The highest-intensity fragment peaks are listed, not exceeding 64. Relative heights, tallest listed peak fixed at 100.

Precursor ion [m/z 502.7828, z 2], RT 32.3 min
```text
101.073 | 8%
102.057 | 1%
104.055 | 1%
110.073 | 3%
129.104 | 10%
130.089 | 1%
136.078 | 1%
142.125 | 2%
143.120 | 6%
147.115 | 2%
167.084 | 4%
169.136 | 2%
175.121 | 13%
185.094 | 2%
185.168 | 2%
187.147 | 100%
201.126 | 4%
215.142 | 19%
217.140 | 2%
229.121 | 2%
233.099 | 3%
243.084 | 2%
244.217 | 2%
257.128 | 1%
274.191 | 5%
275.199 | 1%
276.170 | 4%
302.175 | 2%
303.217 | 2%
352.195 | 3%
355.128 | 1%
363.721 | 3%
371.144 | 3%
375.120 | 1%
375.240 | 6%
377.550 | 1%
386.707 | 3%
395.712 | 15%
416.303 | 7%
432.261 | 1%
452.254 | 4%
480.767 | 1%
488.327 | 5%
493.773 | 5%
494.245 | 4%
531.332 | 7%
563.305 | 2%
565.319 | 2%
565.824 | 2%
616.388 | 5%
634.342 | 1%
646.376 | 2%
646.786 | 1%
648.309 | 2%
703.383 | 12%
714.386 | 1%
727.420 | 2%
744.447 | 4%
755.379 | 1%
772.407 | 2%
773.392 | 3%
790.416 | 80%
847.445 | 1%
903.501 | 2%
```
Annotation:
104.055 imm. M
129.104 y1-H2O
130.089 y1-NH3
147.115 y1
187.147 a2
201.126 internal LS
215.142 b2
302.175 b3
352.195 y6 2+
386.707 y7-H2O 2+
395.712 y7 2+
452.254 y8 2+
493.773 p-H2O 2+
703.383 y6
772.407 y7-H2O
773.392 y7-NH3
790.416 y7
903.501 y8
Proposed peptide: TLSGLM(ox)KE(-h2o)K (confidence 85%)
Elemental formula: C43H77N11O14S
Theoretical neutral mass: 1003.5372 Da
Error: +13.8 ppm
Explained intensity: 66%
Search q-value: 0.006

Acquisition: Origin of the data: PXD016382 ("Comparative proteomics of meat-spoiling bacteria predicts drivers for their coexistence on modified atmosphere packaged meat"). Conditions of this sample: material: bacterial cells; medium: meat simulation medium; time: exponential growth phase. The proteins underwent trypsin digestion. The spectra come from Q Exactive HF-X, and fragmentation was by HCD.